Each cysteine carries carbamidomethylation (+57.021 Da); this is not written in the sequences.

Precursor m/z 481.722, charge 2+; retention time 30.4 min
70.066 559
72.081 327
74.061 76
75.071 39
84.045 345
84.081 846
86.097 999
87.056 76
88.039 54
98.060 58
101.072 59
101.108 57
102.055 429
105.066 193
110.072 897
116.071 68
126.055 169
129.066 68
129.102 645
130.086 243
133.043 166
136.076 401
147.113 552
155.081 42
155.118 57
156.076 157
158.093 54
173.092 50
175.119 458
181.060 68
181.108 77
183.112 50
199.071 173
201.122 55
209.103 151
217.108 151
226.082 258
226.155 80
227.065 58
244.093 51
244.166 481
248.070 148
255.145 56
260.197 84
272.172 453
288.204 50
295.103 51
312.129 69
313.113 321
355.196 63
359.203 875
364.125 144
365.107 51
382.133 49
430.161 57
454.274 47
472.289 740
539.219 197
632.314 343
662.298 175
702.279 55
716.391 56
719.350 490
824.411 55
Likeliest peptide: ENSCLSPR - 99%
PTMs: only the fixed ones; Chemical formula: C37H63N13O15S; Explained intensity: 49%; Cleavages seen: 6 of 7; Protein match: Dedicator of cytokinesis protein 4 (Dock4, P59764); Protein positions: 1721-1728; Observed mass: 961.429 Da
Ion assignments:
70.066 → imm P
84.045 → imm E-H2O
86.097 → imm L/I
87.056 → imm N
102.055 → a1
133.043 → imm C(cam)
158.093 → y1-NH3
175.119 → y1
183.112 → int LS-H2O
201.122 → int LS
226.082 → b2-H2O
227.065 → b2-NH3
244.093 → b2
248.070 → int SC
255.145 → y2-NH3
272.172 → y2
313.113 → b3-H2O
359.203 → y3
454.274 → y4-H2O
472.289 → y4
632.314 → y5
719.350 → y6

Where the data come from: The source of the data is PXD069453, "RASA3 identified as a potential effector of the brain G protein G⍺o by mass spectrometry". The sample under study is from Mus musculus. Conditions of this sample: material: whole brain lysate immunoprecipitate; treatment: anti-Gαo IP, GDP; dose: 100 µM nucleotide; extract: gel plug in-gel tryptic digest. Digestion protease: trypsin. Analysis was carried out on Q Exactive Plus.